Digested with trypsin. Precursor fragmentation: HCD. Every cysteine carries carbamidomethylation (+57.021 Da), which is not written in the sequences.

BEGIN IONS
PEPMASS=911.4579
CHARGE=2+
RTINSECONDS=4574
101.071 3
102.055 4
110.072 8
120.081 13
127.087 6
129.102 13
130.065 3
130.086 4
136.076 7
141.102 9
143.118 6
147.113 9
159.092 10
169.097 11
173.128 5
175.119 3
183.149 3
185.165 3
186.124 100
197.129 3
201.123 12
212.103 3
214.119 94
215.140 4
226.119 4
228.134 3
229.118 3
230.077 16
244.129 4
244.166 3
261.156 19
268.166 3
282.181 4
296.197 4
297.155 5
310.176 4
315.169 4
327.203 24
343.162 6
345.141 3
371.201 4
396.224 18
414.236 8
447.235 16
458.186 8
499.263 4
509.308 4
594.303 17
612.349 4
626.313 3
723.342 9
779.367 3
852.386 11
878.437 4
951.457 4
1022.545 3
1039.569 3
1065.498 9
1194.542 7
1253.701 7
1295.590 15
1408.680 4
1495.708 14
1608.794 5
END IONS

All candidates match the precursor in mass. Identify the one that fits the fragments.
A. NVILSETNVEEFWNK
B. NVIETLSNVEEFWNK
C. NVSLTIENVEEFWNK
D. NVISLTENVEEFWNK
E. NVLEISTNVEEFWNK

D, i.e. NVISLTENVEEFWNK. Counting the matched b and y ions gives 13 for A, 12 for B, 13 for C, 16 for D and 12 for E.

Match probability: 99%
Peaks accounted for: E immonium at 102.055 | F immonium at 120.081 | y1-H2O at 129.102 | y1-NH3 at 130.086 | y1 at 147.113 | W immonium at 159.092 | IS-CO internal at 173.128 | a2 at 186.124 | LT-H2O internal at 197.129 | IS internal at 201.123 | b2 at 214.119 | LT internal at 215.140 | VE internal at 229.118 | y2-NH3 at 244.129 | y2 at 261.156 | b3-NH3 at 310.176 | b3 at 327.203 | ENV internal at 343.162 | TEN internal at 345.141 | b4-H2O at 396.224 | b4 at 414.236 | y3 at 447.235 | b5-H2O at 509.308 | y4 at 594.303 | y5 at 723.342 | y6 at 852.386 | y7 at 951.457 | y8 at 1065.498 | y9 at 1194.542 | y10 at 1295.590 | y11 at 1408.680 | y12 at 1495.708 | y13 at 1608.794